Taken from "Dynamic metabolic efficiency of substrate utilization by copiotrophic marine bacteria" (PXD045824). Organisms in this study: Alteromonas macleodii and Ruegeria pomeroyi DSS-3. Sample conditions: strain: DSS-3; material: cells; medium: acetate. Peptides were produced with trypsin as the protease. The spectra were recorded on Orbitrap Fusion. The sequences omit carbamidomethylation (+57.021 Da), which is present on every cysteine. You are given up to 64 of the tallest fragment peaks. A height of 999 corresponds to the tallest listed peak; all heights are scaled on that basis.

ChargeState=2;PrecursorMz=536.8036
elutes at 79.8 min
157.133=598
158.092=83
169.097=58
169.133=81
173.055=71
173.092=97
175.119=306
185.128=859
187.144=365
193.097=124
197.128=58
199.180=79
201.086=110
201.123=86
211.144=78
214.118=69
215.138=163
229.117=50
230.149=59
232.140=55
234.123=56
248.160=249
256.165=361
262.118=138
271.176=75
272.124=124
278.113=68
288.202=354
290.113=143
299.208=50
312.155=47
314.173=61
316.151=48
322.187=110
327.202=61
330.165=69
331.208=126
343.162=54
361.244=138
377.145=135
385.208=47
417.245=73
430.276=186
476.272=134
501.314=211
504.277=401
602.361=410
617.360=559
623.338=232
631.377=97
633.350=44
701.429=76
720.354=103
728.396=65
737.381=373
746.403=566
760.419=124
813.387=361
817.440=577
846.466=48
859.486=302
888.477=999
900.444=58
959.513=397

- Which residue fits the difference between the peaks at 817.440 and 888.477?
  That is a gap of 71.037, so it matches alanine (A) (residue mass 71.037).

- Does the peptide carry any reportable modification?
  No, none.

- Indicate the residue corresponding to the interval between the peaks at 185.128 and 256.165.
  The step is 71.037; alanine (A) has residue mass 71.037 and matches it.

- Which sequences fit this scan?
  LAAAELSELR
Certainty: 99%

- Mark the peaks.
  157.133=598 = a2
158.092=83 = y1-NH3
169.097=58 = none
169.133=81 = none
173.055=71 = none
173.092=97 = int. AE-CO
175.119=306 = y1
185.128=859 = b2
187.144=365 = none
193.097=124 = none
197.128=58 = none
199.180=79 = none
201.086=110 = int. AE
201.123=86 = int. LS
211.144=78 = none
214.118=69 = int. AAA
215.138=163 = none
229.117=50 = none
230.149=59 = none
232.140=55 = none
234.123=56 = none
248.160=249 = none
256.165=361 = b3
262.118=138 = none
271.176=75 = y2-NH3
272.124=124 = int. AAE
278.113=68 = none
288.202=354 = y2
290.113=143 = none
299.208=50 = a4
312.155=47 = int. ELS-H2O
314.173=61 = int. AEL
316.151=48 = none
322.187=110 = none
327.202=61 = b4
330.165=69 = int. ELS
331.208=126 = none
343.162=54 = int. AAAE
361.244=138 = none
377.145=135 = none
385.208=47 = int. AAEL
417.245=73 = y3
430.276=186 = none
476.272=134 = none
501.314=211 = none
504.277=401 = y4
602.361=410 = none
617.360=559 = y5
623.338=232 = none
631.377=97 = none
633.350=44 = none
701.429=76 = none
720.354=103 = none
728.396=65 = y6-H2O
737.381=373 = none
746.403=566 = y6
760.419=124 = none
813.387=361 = none
817.440=577 = y7
846.466=48 = none
859.486=302 = none
888.477=999 = y8
900.444=58 = none
959.513=397 = y9
Probably co-isolated: DGYNFDLTK/2 at m/z 536.75, with 173.055 -> b2; 248.160 -> y2; 361.244 -> y3; 476.272 -> y4; 623.338 -> y5; 737.381 -> y6; 900.444 -> y7